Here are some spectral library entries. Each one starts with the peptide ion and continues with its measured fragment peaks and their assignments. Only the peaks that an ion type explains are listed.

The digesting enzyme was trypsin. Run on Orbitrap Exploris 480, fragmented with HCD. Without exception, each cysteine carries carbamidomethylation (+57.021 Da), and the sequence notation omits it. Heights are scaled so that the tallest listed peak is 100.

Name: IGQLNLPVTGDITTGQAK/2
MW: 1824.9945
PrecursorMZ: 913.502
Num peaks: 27
101.071 6 imm Q
186.087 3 int. GQ
218.150 3 y2
228.134 5 int. LN
299.171 18 b3
341.218 5 int. LNL
384.260 2 a4
412.255 4 b4
413.211 3 int. GQLN
498.302 3 a5
504.277 3 y5
509.271 12 b5-NH3
526.298 11 b5
605.327 9 y6
611.387 4 a6
622.356 9 b6-NH3
639.382 14 b6
718.410 4 y7
890.458 7 y9
904.994 2 parent-NH3(2+)
991.506 10 y10
1090.573 3 y11
1169.615 3 y12-H2O
1187.627 100 y12
1300.710 11 y13
1414.755 13 y14
1527.836 4 y15
Match confidence: confident, 99%

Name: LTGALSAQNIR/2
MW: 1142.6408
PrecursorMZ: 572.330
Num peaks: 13
175.119 13 y1
187.144 36 a2
215.139 30 b2
230.113 22 int. TGA
254.150 19 b3-H2O
272.161 12 b3
530.305 11 y4
601.342 26 y5
688.374 100 y6
801.457 61 y7
872.497 11 y8
929.516 87 y9
1030.571 18 y10
Match confidence: confident, 99%

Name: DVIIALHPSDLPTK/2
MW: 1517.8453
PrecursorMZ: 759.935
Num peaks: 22
110.071 19 imm H
129.102 24 y1-H2O
147.113 26 y1
187.108 27 a2
215.102 56 b2
328.188 66 b3
345.214 41 y3
441.268 38 b4
458.296 29 y4
512.308 46 b5
539.798 14 y10(2+)
596.343 22 y11(2+)
625.395 14 b6
652.883 21 y12(2+)
757.409 100 y7
876.453 14 y8-H2O
894.467 63 y8
1007.552 37 y9
1061.562 24 b10
1078.588 67 y10
1174.648 23 b11
1191.671 44 y11
Match confidence: probable, 90%

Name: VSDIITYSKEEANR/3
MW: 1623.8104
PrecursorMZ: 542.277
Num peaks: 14
102.055 34 imm E
159.113 45 a2
187.108 32 b2
302.134 24 b3
316.150 27 int. SDI
498.741 23 y8(2+)
549.264 44 y9(2+)
605.806 66 y10(2+)
662.351 37 y11(2+)
719.860 50 y12(2+)
763.382 100 y13(2+)
833.410 47 y7
996.471 38 y8
1097.522 61 y9
Match confidence: confident, 99%

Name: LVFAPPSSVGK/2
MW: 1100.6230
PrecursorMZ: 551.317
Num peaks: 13
120.081 99 imm F
129.102 26 y1-H2O
130.086 7 y1-NH3
147.113 15 y1
185.165 71 a2
191.118 10 int. FA-CO
213.160 41 b2
219.113 8 int. FA
336.190 35 y7(2+)
574.320 12 y6
671.372 100 y7
742.410 20 y8
889.475 43 y9
Match confidence: confident, 99%